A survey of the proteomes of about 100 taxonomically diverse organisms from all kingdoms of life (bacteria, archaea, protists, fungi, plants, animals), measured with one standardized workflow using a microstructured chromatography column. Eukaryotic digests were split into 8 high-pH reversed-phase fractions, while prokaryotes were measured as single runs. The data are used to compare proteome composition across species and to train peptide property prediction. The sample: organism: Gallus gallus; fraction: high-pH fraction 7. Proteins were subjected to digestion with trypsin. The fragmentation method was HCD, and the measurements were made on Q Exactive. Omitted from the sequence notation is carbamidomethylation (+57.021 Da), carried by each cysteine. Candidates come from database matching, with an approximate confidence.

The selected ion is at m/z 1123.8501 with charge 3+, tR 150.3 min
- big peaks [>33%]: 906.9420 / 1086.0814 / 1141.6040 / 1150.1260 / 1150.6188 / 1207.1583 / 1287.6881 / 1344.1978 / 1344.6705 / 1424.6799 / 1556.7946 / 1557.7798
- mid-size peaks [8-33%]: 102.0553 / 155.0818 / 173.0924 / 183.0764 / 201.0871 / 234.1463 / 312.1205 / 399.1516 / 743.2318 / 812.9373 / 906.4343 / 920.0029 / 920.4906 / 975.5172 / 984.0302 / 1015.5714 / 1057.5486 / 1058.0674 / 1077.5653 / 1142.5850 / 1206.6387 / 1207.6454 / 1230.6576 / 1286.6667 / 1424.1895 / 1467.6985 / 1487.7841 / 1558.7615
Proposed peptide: EAESCDCLQGFQLTHSLDGGTGSGMGTLLISK
Reliability: toss-up, 60%
Alternatives: anything else, toss-up, 40%
Observed mass: 3368.528 Da
Ion assignments: 102.06 a1, 173.09 a2, 183.08 b2-H2O, 201.09 b2, 234.15 y2, 312.12 b3-H2O, 399.15 b4-H2O